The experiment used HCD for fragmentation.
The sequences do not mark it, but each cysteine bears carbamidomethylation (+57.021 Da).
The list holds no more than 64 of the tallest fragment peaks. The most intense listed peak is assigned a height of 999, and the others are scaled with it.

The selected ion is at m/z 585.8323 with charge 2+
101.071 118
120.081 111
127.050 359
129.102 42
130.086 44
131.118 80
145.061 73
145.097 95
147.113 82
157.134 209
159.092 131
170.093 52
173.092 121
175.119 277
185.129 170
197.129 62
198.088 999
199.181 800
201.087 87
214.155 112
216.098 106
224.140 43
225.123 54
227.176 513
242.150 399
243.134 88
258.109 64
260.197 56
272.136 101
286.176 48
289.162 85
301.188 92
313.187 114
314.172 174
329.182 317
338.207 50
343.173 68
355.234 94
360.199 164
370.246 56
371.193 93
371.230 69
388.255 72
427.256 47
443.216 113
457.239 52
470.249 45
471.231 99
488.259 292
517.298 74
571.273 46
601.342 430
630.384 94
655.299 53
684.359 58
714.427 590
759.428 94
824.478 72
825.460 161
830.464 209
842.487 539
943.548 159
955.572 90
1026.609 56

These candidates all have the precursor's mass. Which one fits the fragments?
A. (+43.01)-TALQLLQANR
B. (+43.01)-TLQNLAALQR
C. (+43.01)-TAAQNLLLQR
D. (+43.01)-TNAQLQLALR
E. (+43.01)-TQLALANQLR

Chosen: A ((+43.01)-TALQLLQANR).

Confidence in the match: 99%
Interpreted peaks:
m/z 175.12: y1
m/z 289.16: y2
m/z 360.20: y3
m/z 488.26: y4
m/z 601.34: y5
m/z 714.43: y6
m/z 842.49: y7
m/z 955.57: y8
m/z 1026.61: y9
m/z 145.06: b1
m/z 216.10: b2
m/z 329.18: b3
m/z 457.24: b4
m/z 272.14: y2-NH3
m/z 343.17: y3-NH3
m/z 470.25: y4-H2O
m/z 471.23: y4-NH3
m/z 825.46: y7-NH3
m/z 198.09: b2-H2O
m/z 301.19: a3
m/z 157.13: internal-AL-CO
m/z 185.13: internal-AL
m/z 199.18: internal-LL-CO
m/z 214.16: internal-LQ-CO
m/z 227.18: internal-LL
m/z 242.15: internal-LQ
m/z 313.19: internal-ALQ
m/z 355.23: internal-LQL
m/z 101.07: Imm-Q